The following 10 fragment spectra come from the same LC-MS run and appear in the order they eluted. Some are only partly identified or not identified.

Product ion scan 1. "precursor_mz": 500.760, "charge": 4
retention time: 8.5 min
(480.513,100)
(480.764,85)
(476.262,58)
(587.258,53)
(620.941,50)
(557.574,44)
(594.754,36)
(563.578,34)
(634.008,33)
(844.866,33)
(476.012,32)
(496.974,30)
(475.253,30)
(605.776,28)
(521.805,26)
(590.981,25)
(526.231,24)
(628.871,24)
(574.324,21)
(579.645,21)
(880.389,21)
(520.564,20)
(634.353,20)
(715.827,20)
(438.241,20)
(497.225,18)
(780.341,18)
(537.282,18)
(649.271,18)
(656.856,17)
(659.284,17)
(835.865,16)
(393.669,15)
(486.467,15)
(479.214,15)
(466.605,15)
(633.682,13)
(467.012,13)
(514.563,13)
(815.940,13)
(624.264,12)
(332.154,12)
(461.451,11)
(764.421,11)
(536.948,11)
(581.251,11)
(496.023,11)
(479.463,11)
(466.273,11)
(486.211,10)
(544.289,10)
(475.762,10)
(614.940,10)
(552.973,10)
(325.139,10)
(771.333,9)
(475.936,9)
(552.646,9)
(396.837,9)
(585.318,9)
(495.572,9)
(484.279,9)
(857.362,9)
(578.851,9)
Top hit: unidentified

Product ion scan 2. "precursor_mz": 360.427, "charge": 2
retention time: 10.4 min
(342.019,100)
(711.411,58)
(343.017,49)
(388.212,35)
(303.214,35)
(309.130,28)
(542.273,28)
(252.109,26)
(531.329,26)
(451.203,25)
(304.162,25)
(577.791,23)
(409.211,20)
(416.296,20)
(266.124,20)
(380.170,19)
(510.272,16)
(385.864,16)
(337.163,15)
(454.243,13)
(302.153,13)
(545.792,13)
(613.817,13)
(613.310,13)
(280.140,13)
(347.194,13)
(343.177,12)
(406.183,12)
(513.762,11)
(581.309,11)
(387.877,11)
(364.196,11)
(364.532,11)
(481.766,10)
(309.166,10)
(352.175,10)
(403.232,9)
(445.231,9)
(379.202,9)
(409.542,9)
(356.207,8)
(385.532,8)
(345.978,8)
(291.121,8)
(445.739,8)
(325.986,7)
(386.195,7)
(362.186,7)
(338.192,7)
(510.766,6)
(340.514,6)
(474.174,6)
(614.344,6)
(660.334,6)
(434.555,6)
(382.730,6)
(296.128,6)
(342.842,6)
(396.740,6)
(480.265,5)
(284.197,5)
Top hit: no peptide assigned

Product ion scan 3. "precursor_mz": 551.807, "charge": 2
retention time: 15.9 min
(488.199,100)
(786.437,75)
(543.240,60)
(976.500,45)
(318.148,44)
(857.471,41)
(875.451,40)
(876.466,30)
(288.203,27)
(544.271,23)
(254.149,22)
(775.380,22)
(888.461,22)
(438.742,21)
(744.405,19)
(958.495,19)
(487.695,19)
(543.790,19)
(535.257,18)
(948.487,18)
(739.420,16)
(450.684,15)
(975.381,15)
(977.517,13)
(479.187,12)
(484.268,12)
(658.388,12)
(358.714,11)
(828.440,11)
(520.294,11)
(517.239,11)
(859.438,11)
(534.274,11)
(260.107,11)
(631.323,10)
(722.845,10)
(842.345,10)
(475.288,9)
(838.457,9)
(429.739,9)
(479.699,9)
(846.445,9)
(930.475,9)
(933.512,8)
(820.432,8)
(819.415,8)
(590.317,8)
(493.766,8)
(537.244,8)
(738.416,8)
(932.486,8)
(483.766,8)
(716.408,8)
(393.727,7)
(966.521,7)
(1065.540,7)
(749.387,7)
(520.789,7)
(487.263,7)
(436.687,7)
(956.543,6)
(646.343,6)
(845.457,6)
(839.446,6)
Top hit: no reliable match

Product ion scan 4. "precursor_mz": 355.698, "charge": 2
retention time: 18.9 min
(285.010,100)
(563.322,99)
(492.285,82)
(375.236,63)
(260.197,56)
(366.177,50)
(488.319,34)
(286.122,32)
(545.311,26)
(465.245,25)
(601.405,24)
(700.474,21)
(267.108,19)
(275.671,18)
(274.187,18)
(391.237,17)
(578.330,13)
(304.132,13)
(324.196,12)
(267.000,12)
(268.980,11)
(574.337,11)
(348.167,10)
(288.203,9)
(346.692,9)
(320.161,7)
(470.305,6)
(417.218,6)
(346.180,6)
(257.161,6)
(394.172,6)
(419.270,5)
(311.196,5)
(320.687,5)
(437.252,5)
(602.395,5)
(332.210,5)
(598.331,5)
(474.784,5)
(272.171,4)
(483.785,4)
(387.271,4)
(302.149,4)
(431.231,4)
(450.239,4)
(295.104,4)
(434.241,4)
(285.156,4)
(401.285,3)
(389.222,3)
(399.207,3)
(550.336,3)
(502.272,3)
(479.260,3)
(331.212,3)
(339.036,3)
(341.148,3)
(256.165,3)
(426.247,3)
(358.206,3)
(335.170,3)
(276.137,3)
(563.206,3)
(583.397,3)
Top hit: no confident match
A peptide near this m/z would explain some peaks: VEHVLLTVR/3 at m/z 355.88, with 274.19 y2; 366.18 b3; 375.24 y3; 465.25 b4; 488.32 y4; 578.33 b5; 601.41 y5; 700.47 y6

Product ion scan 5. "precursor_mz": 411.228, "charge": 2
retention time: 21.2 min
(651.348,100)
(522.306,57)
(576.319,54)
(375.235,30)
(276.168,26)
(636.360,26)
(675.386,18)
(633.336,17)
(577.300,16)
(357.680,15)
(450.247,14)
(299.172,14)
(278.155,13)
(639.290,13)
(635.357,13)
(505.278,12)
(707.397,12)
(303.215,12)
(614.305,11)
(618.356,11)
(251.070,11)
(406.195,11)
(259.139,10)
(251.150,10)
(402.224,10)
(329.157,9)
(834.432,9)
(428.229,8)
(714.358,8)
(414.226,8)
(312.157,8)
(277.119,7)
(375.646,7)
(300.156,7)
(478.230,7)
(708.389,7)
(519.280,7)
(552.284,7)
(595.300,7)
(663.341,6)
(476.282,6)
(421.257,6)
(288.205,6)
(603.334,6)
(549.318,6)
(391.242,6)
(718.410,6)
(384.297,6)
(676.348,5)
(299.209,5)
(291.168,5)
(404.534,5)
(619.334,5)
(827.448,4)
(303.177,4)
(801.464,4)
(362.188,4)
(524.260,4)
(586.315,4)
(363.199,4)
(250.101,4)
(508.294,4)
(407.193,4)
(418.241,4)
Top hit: GLEFVTR - fair, 75% / something unlisted - speculative, 25%
Fragment matches: 259.14 y2-NH3; 276.17 y2; 300.16 b3; 375.24 y3; 402.22 precursor-H2O^2+; 505.28 y4-NH3; 522.31 y4; 633.34 y5-H2O; 651.35 y5

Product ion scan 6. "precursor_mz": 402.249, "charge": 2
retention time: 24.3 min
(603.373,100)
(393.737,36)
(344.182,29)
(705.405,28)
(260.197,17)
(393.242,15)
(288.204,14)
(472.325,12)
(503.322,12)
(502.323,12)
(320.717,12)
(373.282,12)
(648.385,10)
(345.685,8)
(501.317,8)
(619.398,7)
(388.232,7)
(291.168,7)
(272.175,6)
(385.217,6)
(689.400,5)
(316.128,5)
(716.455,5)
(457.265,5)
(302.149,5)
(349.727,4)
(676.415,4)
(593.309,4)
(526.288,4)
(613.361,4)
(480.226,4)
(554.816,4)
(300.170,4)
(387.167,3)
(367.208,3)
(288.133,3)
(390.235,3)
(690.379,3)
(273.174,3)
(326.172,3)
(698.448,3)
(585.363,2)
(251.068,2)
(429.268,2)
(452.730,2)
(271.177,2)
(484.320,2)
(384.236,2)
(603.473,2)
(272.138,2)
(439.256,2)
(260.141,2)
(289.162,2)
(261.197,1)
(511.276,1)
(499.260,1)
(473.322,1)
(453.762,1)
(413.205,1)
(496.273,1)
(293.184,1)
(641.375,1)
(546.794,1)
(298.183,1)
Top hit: SLTELLK - good, 90%
Fragment matches: 260.20 y2; 293.18 y5-H2O^2+; 326.17 LTE-H2O internal; 344.18 LTE internal; 349.73 y6-H2O^2+; 373.28 y3; 393.24 precursor-H2O^2+; 393.74 precursor-NH3^2+; 413.21 b4-H2O; 457.27 LTEL internal; 484.32 y4-H2O; 502.32 y4; 526.29 b5-H2O; 585.36 y5-H2O; 603.37 y5; 698.45 y6-H2O; 716.46 y6

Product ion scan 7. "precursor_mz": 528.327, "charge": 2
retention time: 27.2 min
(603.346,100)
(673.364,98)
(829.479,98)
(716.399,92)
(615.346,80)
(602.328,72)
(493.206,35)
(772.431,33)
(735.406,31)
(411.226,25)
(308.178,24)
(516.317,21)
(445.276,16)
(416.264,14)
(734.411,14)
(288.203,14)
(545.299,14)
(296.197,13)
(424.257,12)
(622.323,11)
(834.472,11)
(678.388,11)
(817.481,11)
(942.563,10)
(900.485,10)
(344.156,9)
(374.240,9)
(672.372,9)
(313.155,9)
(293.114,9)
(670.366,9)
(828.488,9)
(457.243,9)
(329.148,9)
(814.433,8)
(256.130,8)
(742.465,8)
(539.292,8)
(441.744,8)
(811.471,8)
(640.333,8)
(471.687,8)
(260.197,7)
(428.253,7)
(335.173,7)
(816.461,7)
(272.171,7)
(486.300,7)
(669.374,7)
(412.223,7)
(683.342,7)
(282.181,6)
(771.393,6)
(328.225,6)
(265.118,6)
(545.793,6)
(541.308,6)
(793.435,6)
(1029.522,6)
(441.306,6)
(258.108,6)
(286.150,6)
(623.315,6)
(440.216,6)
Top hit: none found
A peptide near this m/z would explain some peaks: LNPVVDQTLSAANLK/3 at m/z 528.30, with 260.20 y2; 374.24 y3; 424.26 b4; 445.28 y4; 516.32 y5; 603.35 y6; 817.48 y8

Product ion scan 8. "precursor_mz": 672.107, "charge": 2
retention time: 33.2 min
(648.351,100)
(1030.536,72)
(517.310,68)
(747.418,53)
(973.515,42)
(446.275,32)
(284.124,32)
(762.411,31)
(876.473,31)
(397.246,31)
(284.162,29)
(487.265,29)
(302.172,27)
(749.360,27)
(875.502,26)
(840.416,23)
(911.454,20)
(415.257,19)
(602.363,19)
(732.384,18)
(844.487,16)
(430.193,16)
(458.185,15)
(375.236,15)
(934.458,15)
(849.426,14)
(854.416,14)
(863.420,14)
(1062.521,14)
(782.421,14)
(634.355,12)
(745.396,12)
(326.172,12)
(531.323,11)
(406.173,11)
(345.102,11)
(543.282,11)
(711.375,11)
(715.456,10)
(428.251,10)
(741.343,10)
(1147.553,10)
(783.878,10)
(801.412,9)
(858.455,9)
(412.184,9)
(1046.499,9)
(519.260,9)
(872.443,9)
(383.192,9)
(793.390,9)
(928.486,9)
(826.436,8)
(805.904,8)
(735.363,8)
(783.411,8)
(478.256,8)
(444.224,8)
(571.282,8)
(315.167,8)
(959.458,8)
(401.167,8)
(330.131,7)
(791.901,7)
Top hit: no peptide assigned
A peptide near this m/z would explain some peaks: TVTIINGDGIGPEVMAATVR/3 at m/z 672.03, with 302.17 b3; 375.24 y3; 415.26 b4; 446.28 y4; 517.31 y5; 648.35 y6; 747.42 y7; 973.52 y9; 1030.54 y10

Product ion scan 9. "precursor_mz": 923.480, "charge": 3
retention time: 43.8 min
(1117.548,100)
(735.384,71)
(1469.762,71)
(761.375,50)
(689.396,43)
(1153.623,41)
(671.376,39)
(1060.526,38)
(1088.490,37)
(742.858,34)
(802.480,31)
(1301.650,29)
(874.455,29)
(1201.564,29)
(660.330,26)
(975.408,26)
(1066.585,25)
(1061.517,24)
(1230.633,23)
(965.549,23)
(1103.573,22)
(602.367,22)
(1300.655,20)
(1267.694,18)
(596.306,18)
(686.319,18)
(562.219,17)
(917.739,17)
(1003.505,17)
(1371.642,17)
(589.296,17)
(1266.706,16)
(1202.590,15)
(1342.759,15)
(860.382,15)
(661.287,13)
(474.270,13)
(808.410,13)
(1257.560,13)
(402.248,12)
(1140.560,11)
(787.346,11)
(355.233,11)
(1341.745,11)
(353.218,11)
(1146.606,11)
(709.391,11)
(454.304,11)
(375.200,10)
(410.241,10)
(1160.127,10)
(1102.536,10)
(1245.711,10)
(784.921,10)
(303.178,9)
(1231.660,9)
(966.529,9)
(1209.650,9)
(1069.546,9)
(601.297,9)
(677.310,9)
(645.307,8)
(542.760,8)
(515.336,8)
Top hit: ALGGTGTSC[Carbamidomethyl]PTVDATLISTYLSSLVQR - good, 90%
Fragment matches: 303.18 y2; 402.25 y3; 474.27 y8-H2O^2+; 515.34 y4; 602.37 y5; 671.38 y6-H2O; 689.40 y6; 787.35 b9-H2O; 802.48 y7; 965.55 y8; 1066.59 y9; 1102.54 b12; 1153.62 y10; 1266.71 y11; 1371.64 b15-H2O

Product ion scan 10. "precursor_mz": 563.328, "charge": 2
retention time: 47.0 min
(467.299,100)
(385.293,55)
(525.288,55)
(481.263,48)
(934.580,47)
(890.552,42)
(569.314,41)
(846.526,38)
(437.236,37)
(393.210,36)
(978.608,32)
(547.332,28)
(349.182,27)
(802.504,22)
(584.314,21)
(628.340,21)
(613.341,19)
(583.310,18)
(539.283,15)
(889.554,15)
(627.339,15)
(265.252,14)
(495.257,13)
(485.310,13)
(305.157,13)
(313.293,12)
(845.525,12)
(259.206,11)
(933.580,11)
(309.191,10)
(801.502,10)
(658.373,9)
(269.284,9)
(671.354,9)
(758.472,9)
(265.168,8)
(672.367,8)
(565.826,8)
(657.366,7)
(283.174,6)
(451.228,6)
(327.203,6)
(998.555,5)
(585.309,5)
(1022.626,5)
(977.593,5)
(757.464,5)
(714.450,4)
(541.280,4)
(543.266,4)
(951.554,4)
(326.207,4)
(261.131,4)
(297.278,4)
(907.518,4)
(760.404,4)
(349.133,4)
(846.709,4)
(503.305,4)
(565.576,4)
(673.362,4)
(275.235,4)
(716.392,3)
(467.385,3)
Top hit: none found

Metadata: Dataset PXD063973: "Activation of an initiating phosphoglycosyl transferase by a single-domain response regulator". The sample analysed here came from Myxococcus xanthus DK 1622. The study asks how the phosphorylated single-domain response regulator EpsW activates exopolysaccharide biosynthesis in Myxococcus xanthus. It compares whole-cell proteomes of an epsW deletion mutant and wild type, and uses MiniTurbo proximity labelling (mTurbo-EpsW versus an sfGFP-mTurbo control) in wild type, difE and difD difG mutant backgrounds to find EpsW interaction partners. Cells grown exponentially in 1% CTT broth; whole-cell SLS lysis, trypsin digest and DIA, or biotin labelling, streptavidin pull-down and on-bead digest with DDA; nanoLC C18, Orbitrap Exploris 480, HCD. Experimental condition: strain: DK1622 background; material: cells. Proteolysis: trypsin. How were the spectra acquired? On Orbitrap Exploris 480, using HCD.